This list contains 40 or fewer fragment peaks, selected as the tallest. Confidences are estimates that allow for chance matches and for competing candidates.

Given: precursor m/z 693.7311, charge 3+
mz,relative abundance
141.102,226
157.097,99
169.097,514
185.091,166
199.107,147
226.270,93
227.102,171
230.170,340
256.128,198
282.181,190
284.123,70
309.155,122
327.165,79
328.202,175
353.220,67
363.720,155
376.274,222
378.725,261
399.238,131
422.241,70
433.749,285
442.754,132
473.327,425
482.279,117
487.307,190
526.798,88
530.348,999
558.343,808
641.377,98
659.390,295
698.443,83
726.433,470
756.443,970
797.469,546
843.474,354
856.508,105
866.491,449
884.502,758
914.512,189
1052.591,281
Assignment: (tmt)-LGSAPAASPALASPEGPK(tmt) [0.99]
PTMs: a TMT 6/10/11-plex tag on the N-terminus and a TMT 6/10/11-plex tag on K18
Molecular formula: C87[13C]8H157N21[15N]2O28
Calculated mass: 2078.1777 Da
Cleavages seen: 13 of 17
Protein match: Coiled-coil domain-containing protein 9B (CCDC9B, Q6ZUT6)
Position in protein: 380-397
Organism: Homo sapiens
Neutral mass: 2078.171 Da
Explained peaks:
m/z 141.10: int. AP-CO
m/z 157.10: int. SP-CO
m/z 169.10: int. AP
m/z 185.09: int. SP
m/z 199.11: int. PE-CO
m/z 227.10: int. PE
m/z 230.17: tag ion
m/z 256.13: int. SAP
m/z 282.18: int. PAL
m/z 284.12: int. PEG
m/z 327.17: int. SAPA
m/z 353.22: int. PALA
m/z 376.27: y1
m/z 378.73: y5++
m/z 422.24: y6++
m/z 473.33: y2
m/z 487.31: b3
m/z 530.35: y3
m/z 558.34: b4
m/z 641.38: y4-H2O
m/z 659.39: y4
m/z 726.43: b6
m/z 756.44: y5
m/z 797.47: b7
m/z 843.47: y6
m/z 856.51: a8
m/z 866.49: b8-H2O
m/z 884.50: b8
m/z 914.51: y7
m/z 1052.59: b10

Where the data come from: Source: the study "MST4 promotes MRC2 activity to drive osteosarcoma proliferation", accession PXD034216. The sample was obtained from Homo sapiens. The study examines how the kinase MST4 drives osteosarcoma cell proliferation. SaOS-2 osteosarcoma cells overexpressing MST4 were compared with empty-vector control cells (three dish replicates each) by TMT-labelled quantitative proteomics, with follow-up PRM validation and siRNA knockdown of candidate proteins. Digestion of the proteins employed trypsin. Instrument: Orbitrap Fusion, HCD.